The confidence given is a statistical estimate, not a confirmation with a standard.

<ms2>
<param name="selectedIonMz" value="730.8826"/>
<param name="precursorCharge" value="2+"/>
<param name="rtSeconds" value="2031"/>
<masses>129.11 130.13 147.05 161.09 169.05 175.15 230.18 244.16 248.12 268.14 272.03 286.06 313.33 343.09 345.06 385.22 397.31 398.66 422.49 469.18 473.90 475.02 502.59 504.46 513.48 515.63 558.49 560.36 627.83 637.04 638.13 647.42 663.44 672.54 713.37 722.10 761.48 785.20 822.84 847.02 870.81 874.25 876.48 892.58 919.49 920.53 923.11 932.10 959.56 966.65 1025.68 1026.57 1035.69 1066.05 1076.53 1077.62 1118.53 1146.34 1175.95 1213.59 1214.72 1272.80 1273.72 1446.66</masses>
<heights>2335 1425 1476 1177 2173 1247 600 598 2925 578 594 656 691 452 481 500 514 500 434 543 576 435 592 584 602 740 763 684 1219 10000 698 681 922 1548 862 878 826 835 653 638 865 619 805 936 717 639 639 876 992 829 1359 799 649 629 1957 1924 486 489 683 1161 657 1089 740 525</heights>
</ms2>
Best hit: STPVSLDERIDTK 99%
Modified residues: none
Molecular formula: C61H105N17O24
Calculated monoisotopic mass: 1459.7518 Da
Precursor mass error: -0.8 ppm
Matched intensity: 46%
Species: Mus musculus
Neutral mass: 1459.751 Da
Order taken from the database: S1-T2, S5-L6, E8-D11
Peaks accounted for: 147.05 = y1+, 248.12 = y2+, 761.48 = y6+, 876.48 = y7+, 1076.53 = y9+, 1272.80 = y11+, 637.04 = y11++, 286.06 = b3+, 385.22 = b4+, 1213.59 = b11+, 129.11 = y1-H2O+, 230.18 = y2-H2O+, 345.06 = y3-H2O+, 627.83 = y11-H2O++, 268.14 = b3-H2O+, 161.09 = a2+, 722.10 = precursor-H2O++, 1214.72 = b11+ M+1, 1273.72 = y11+ M+1

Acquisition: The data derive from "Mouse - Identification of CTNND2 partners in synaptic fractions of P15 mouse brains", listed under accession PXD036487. The sample material stems from Mus musculus. Sample conditions: strain: Swiss; material: brain synaptic membrane fraction; time: postnatal day 15. The proteins were cleaved with trypsin. Instrument: Orbitrap Fusion, HCD. Low-resolution MS/MS; allow 0.5 m/z on fragment masses.